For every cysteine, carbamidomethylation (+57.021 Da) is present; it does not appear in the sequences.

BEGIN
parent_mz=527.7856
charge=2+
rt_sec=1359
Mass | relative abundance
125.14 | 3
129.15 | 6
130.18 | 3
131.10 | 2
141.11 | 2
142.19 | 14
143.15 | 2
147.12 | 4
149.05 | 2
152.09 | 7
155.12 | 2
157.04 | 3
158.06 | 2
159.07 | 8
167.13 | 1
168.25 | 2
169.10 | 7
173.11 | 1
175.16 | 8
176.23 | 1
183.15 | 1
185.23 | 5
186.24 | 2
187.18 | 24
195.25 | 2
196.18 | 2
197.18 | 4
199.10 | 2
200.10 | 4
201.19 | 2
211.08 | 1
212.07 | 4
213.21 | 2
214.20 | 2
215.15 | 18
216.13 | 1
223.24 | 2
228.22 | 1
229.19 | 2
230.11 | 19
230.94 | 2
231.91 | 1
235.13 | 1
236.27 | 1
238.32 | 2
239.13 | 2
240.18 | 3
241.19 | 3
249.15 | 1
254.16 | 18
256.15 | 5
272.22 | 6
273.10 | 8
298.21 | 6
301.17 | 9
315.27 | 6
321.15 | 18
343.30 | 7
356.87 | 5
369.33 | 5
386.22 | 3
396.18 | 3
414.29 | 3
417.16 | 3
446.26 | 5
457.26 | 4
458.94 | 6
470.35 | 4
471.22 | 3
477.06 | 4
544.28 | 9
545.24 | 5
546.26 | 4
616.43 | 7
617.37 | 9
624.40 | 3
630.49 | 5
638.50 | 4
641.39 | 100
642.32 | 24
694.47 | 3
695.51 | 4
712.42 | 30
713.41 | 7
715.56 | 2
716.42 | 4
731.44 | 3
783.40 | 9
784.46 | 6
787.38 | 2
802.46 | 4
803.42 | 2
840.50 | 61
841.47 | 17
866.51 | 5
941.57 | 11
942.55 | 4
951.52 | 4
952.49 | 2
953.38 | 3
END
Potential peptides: {"LTGAAPSGAGPR": "confident"}
Mods: none
Chemical formula: C44H75N15O15
Bond coverage: 7 of 11
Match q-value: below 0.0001
Measured neutral mass: 1053.557 Da
Peak labels:
y1: 175.16
y5: 457.26
y6: 544.28
y7: 641.39
y7++: 321.15
y8: 712.42
y10: 840.50
y11: 941.57
b2: 215.15
b4: 343.30
b5: 414.29
y7-NH3: 624.40
y8-H2O: 694.47
b2-H2O: 197.18
b5-H2O: 396.18
a2: 187.18
a4: 315.27
a5: 386.22
b3-H2O or y2-H2O: 254.16
b10 or y9: 783.40
y7 13C: 642.32
y8 13C: 713.41
y10 13C: 841.47
y11 13C: 942.55

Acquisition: The sample is from Mycolicibacterium smegmatis. Conditions of this sample: material: whole cells; medium: Middlebrook 7H9; time: mid-exponential phase (OD600 0.8); genotype: wild type. Digestion enzyme: trypsin. Mass spectrometer used: Orbitrap Fusion. Fragment tolerance: 0.5 m/z.